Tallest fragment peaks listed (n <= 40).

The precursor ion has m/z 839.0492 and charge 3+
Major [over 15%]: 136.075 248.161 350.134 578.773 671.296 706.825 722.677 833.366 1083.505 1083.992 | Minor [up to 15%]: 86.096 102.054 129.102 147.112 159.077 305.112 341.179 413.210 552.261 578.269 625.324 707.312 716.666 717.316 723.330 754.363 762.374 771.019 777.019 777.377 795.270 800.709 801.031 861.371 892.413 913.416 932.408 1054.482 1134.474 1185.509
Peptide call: DAYPDKGNLEAGETYEHTFETK
Reliability: 0.99
Modifications: none | Formula: C110H159N27O41 | Calculated mass: 2514.1187 Da | Precursor mass error: +2.8 ppm | Matched intensity: 66% | Bond coverage: 12 of 21 | Protein match: Copper-binding plastocyanin like protein (pcy, I3R9L7) | Position in protein: 130-151 | Taxon: Haloferax mediterranei | Observed mass: 2514.126 Da | Stretches of unproven order: A2-Y3, P4-K6, G7-N8, L9-E10, G12-E13, Y15-E16, T18-E20
Identified fragments: 86.096: immonium L/I; 102.054: immonium E; 129.102: y(1)-H2O; 136.075: immonium Y; 147.112: y(1); 159.077: a(2); 248.161: y(2); 341.179: int(PDK); 350.134: b(3); 552.261: b(10)++; 578.269: y(9)++; 578.773: b(11)-H2O++; 625.324: y(5); 671.296: y(11)++; 706.825: y(12)++; 762.374: y(6); 800.709: y(21)+++; 833.366: precursor-NH3+++; 861.371: b(8); 913.416: y(16)++; 1054.482: y(8); 1083.505: y(19)++; 1134.474: b(20)++

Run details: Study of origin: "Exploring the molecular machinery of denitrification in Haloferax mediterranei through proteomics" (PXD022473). The sample was prepared from Haloferax mediterranei ATCC 33500. Experimental condition: strain: R-4 (ATCC 33500); material: membrane fraction (detergent micelles); genotype: wild type; treatment: anaerobic with 50 mM nitrate (denitrifying); time: 6 days anaerobic incubation; medium: 20% salt water with 0.5% yeast extract; extract: Triton X-100 solubilised membrane proteins; method: reversed-phase peptide LC, positive ESI QTOF, Auto MS/MS. The proteins were cleaved with trypsin. Fragment ions were generated by CID.